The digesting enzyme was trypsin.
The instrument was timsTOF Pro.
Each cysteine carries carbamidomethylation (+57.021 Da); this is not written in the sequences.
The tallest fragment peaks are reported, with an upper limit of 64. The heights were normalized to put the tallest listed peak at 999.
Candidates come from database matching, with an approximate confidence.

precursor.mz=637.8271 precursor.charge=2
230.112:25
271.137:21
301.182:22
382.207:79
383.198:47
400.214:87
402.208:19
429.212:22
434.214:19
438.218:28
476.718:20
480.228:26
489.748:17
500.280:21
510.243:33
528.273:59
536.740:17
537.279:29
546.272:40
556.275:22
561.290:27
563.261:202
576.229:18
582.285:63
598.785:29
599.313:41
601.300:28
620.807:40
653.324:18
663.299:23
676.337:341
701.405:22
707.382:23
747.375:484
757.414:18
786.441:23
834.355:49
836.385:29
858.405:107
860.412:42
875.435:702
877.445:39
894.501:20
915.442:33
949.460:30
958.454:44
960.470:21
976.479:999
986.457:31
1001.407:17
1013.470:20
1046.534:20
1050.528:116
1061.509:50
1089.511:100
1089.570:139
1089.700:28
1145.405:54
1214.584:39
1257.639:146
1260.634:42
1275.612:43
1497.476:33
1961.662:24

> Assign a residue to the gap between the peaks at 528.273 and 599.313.
A difference of 71.040 is observed; it matches alanine (A), residue mass 71.037.

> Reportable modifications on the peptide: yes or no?
Nope.

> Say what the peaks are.
* 230.112 = int(TQ)
* 382.207 = b4-H2O
* 400.214 = b4
* 429.212 = y7-H2O++
* 434.214 = y3
* 438.218 = y7++
* 480.228 = y8-NH3++
* 500.280 = a5
* 528.273 = b5
* 563.261 = y4
* 582.285 = b6-NH3
* 599.313 = b6
* 676.337 = y5
* 747.375 = y6
* 858.405 = y7-NH3
* 875.435 = y7
* 958.454 = y8-H2O
* 976.479 = y8
* 1089.570 = y9

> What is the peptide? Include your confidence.
ANITQAIEQMR, probability 99%

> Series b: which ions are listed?
b4, b5 and b6.